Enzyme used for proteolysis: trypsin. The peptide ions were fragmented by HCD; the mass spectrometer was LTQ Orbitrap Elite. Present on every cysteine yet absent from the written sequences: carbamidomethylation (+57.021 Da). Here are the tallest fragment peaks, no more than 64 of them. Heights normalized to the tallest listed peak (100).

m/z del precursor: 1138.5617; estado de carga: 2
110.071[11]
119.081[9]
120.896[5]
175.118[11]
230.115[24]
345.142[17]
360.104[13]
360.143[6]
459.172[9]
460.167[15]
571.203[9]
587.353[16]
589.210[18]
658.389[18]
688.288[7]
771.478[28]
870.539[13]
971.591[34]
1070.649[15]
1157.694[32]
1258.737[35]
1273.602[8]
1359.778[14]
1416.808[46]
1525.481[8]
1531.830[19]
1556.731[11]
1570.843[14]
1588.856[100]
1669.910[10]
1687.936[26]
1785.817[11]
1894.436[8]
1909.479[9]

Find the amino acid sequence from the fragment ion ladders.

Neutral mass 2275.109 Da (precursor m/z 1138.5617, 2+).

From a start of water plus a proton (19.018), the y ions read from the C-terminal end:
y1 175.118: +156.100 = R
y 587.353: +412.235 = a stretch of undetermined residues
y 658.389: +71.036 = A
y 771.478: +113.089 = L/I
y 870.539: +99.061 = V
y 971.591: +101.052 = T
y 1070.649: +99.058 = V
y 1157.694: +87.045 = S
y 1258.737: +101.043 = T
y 1359.778: +101.041 = T
y 1416.808: +57.030 = G
y 1531.830: +115.022 = D
y 1588.856: +57.026 = G
y 1687.936: +99.080 = V
The gap from the last y ion to the whole peptide (MH+) is 588.18, which corresponds to a stretch of undetermined residues

b series read N-terminus first; origin at a proton (1.007):
b2 230.115: +229.108 = perhaps Q + T (order unknown)
b3 345.142: +115.027 = D
b4 460.167: +115.025 = D
b5 589.210: +129.043 = E
b6 688.288: +99.078 = V

That gives {229.108}DDEVGDGTTSVTVLA{412.235}R; these steps do not settle the rest. I and L are not distinguished.

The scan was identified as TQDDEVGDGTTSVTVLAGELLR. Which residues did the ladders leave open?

TQ accounts for the 229.108 gap (calc. 229.106).
GELL accounts for the 412.235 gap (calc. 412.232).
The whole peptide comes to 2275.118 Da, against 2275.109 measured.

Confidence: secure
Fragment matches: y1+ 175.118, y5+ 587.353, y6+ 658.389, y7+ 771.478, y8+ 870.539, y9+ 971.591, y10+ 1070.649, y11+ 1157.694, y12+ 1258.737, y13+ 1359.778, y14+ 1416.808, y15+ 1531.830, y16+ 1588.856, y17+ 1687.936, b2+ 230.115, b3+ 345.142, b4+ 460.167, b5+ 589.210, b6+ 688.288, y16-H2O+ 1570.843, y17-H2O+ 1669.910, b5-H2O+ 571.203, int. DDE 360.104, int. DDEV 459.172